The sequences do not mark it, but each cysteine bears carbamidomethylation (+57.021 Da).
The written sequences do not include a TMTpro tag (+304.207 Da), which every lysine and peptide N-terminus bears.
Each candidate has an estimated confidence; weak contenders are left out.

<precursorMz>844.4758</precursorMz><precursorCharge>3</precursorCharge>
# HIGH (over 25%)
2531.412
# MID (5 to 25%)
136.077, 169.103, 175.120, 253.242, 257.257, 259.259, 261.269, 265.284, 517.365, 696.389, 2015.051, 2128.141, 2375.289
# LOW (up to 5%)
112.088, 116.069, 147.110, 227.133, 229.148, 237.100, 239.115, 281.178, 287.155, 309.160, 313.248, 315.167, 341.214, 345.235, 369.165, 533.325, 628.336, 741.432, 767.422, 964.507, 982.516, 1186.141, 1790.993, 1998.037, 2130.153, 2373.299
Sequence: VLPPVPTEGLRPDDVPALADR
Confidence: about even, 60%
Competing matches: something else - about even, 40%
Measured neutral mass: 2530.406 Da
Peak assignments: 112.088: R-NH3 immonium, 175.120: y1, 517.365: b2, 741.432: y7, 1790.993: b14, 1998.037: y19-NH3, 2015.051: y19, 2128.141: y20, 2531.412: precursor

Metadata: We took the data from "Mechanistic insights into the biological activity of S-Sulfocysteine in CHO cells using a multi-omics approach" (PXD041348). The sample was sourced from Cricetulus griseus. Recorded for this sample: run type: fraction series; strain: CHO-K1 GS; material: cells; extract: tryptic peptides, high pH reversed-phase fraction; fraction: fraction 3. Peptides were generated by digestion with trypsin. MS used: timsTOF Pro.